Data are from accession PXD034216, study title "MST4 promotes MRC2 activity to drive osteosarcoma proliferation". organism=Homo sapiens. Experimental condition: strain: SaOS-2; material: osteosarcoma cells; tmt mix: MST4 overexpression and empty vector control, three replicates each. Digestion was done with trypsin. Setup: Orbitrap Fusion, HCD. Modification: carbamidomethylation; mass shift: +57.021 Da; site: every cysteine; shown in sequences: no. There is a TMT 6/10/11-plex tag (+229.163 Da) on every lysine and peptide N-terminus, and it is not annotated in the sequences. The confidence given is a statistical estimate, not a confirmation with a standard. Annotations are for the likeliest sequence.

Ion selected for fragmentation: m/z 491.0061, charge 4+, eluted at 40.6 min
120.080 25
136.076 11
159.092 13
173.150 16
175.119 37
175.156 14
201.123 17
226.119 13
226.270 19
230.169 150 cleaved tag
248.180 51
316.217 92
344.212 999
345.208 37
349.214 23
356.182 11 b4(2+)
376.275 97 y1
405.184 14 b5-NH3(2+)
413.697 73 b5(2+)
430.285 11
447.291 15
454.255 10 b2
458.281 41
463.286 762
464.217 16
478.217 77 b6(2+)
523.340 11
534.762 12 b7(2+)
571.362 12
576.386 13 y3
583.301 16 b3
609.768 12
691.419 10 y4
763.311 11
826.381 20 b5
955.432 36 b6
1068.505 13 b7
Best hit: HSEQDELMADISK (high)
PTMs: only the fixed ones | Molecular formula: C77[13C]8H139N19[15N]2O29S | Calculated monoisotopic mass: 1959.9977 Da | Precursor error: -1.2 ppm | Explained intensity: 20% | Cleavages seen: 9 of 12 | Protein: Melanoma inhibitory activity protein 2 (MIA2, Q96PC5) | Organism: Homo sapiens | Observed mass: 1959.995 Da